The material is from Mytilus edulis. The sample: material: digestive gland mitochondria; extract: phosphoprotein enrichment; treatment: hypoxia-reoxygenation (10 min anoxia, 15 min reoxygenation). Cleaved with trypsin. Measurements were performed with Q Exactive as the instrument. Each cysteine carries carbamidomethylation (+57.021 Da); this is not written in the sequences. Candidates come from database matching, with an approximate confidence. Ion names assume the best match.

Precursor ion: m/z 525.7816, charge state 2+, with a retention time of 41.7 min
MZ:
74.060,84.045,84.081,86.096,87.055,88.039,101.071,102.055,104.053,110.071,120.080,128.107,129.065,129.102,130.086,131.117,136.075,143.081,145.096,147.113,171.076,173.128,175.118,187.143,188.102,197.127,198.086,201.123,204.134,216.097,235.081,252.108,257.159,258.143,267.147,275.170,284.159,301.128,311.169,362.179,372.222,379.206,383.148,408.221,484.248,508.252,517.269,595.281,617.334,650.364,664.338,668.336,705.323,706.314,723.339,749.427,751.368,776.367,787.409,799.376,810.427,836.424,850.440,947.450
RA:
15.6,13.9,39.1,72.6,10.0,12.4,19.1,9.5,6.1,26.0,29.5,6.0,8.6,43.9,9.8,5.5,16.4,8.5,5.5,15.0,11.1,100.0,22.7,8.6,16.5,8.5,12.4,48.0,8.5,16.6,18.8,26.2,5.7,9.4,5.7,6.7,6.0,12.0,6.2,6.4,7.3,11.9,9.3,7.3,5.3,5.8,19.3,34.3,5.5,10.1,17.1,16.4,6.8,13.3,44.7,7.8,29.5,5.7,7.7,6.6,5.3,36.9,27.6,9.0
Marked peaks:
- 74.06: a1
- 84.05: Q-NH3 immonium
- 84.08: K-NH3 immonium
- 101.07: Q immonium
- 120.08: F immonium
- 129.10: y1-H2O
- 130.09: y1-NH3
- 147.11: y1
- 173.13: a2
- 201.12: b2
- 257.16: y2-H2O
- 258.14: y2-NH3
- 275.17: y2
- 517.27: y5
- 664.34: y6
- 751.37: y7
- 850.44: y8
What it could be:
- TVVSFGGQQK: secure, 99%
Chemical formula: C46H75N13O15 | Protein match: ABCB1 (MEDL_43355, A0A8S3TG91) | Precursor neutral mass: 1049.549 Da